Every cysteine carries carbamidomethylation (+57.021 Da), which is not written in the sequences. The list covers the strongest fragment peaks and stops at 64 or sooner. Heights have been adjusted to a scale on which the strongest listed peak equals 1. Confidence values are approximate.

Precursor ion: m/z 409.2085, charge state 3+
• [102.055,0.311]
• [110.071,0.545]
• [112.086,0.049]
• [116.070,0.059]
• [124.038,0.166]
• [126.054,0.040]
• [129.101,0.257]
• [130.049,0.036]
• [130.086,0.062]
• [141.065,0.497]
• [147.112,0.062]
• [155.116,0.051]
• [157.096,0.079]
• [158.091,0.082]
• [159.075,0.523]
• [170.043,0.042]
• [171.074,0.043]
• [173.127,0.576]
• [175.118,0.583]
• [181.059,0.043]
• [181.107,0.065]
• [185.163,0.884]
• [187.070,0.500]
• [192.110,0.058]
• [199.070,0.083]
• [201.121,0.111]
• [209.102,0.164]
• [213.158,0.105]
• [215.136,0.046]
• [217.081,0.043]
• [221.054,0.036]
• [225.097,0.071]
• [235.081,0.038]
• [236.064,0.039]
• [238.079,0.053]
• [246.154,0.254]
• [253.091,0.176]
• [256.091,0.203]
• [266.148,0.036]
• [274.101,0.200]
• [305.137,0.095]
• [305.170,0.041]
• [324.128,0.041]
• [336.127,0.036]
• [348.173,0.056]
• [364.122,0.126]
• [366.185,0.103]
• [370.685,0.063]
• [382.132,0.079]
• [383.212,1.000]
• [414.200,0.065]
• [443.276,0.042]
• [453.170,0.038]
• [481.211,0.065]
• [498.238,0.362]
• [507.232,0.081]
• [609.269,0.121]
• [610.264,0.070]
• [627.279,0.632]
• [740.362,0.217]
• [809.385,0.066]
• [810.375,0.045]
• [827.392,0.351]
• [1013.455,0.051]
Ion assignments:
- y1+, 175.118
- y2+, 246.154
- y3+, 383.212
- y3++, 192.110
- y4+, 498.238
- y5+, 627.279
- y6+, 740.362
- y6++, 370.685
- y7+, 827.392
- y7++, 414.200
- y9+, 1013.455
- y9++, 507.232
- b2+, 213.158
- y1-NH3+, 158.091
- y3-NH3+, 366.185
- y4-NH3+, 481.211
- y5-H2O+, 609.269
- y5-H2O++, 305.137
- y7-H2O+, 809.385
- a2+, 185.163
- internal VG-CO, 129.101
- internal VG, 157.096
- internal GE-CO, 159.075
- internal SL-CO, 173.127
- internal HA-CO, 181.107
- internal GE, 187.070
- internal ES-H2O, 199.070
- internal SL, 201.121
- internal HA, 209.102
- internal ES, 217.081
- internal DH-CO, 225.097
- internal DH, 253.091
- internal GES-H2O, 256.091
- internal GES, 274.101
- internal DHA, 324.128
- internal EDH-H2O, 364.122
- internal EDH, 382.132
- internal EDHA, 453.170
- imm(E), 102.055
- imm(H), 110.071
- imm(R-NH3), 112.086
ID: LVGESLEDHAR (prob. 99%)
Modified residues: none
Elemental formula: C51H84N16O19
Mass error: -5.0 ppm
Bond coverage: 8 of 10
Source protein: ATP synthase subunit b (atpF, Q9K4D7)
Protein positions: 151-161
Protein's organism: Streptomyces coelicolor

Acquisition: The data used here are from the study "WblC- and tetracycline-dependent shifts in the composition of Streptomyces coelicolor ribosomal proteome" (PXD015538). The sample comes from Streptomyces coelicolor A3(2). Conditions of this sample: strain: A3(2); material: 70S ribosome fraction; genotype: wblC deletion mutant; treatment: tetracycline; dose: 0.25 µg/ml; time: 2 h. The sample was digested using trypsin. The instrument was Q Exactive, and the fragmentation method was HCD.